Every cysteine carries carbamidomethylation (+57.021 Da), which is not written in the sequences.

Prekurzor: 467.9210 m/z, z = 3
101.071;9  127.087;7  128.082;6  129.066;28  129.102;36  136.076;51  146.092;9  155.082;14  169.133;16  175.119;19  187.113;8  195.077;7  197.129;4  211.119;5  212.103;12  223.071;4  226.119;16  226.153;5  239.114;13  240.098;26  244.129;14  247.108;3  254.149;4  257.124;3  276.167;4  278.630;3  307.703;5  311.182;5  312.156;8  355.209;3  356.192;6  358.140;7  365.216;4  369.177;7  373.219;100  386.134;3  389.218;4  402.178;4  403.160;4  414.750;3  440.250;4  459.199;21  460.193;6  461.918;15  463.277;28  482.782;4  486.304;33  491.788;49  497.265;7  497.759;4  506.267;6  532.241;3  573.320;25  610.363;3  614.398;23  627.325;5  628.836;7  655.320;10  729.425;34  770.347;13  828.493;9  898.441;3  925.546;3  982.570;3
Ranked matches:
1. QQYGPVDKLPTR - secure
Modified residues: none; Molecular formula: C62H100N18O19; Intensity explained: 78%; Cleavages seen: 10 of 11; Organism: Caenorhabditis elegans; Neutral mass: 1400.741 Da
Identified fragments:
* 101.071 = a1
* 127.087 = GP-CO internal
* 136.076 = imm(Y)
* 155.082 = GP internal
* 169.133 = PV-CO internal
* 175.119 = y1
* 187.113 = y3^2
* 197.129 = PV internal
* 239.114 = b2-H2O
* 240.098 = b2-NH3
* 244.129 = DK internal
* 254.149 = GPV internal
* 257.124 = b2
* 276.167 = y2
* 307.703 = y5^2
* 312.156 = PVD internal
* 355.209 = y3-H2O
* 356.192 = y3-NH3
* 365.216 = y6^2
* 369.177 = GPVD internal
* 373.219 = y3
* 402.178 = b3-H2O
* 403.160 = b3-NH3
* 414.750 = y7^2
* 440.250 = PVDK internal
* 459.199 = b4-H2O
* 461.918 = p-H2O^3
* 463.277 = y8^2
* 482.782 = y9-H2O^2
* 486.304 = y4
* 491.788 = y9^2
* 506.267 = b9-H2O^2
* 573.320 = y10^2
* 614.398 = y5
* 628.836 = y11-NH3^2
* 655.320 = b6-H2O
* 729.425 = y6
* 770.347 = b7-H2O
* 828.493 = y7
* 898.441 = b8-H2O
* 925.546 = y8
* 982.570 = y9

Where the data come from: Derived from Caenorhabditis elegans. The study asks how C. elegans encodes a learned salt concentration, and seeks neuronal targets of the kinase PKC-1. Neuron-specific proteins were biotinylated by pan-neuronal TurboID and enriched with streptavidin. Total and phosphopeptide profiles were then compared between pkc-1 loss-of-function mutants and worms expressing gain-of-function pkc-1 pan-neuronally, in triplicate. Young adult worms sonicated in PTS buffer; biotinylated proteins enriched on streptavidin agarose; reduced, alkylated, trypsin digested, detergent removed, C18 desalted. Experimental condition: material: whole animals, neuronal proteins labelled by TurboID; genotype: pkc-1(nj3) loss of function; pan-neuronal TurboID; time: young adult; extract: streptavidin-enriched proteins, total peptides. Protease: trypsin. Tandem mass spectra were obtained on Q Exactive HF by means of HCD fragmentation.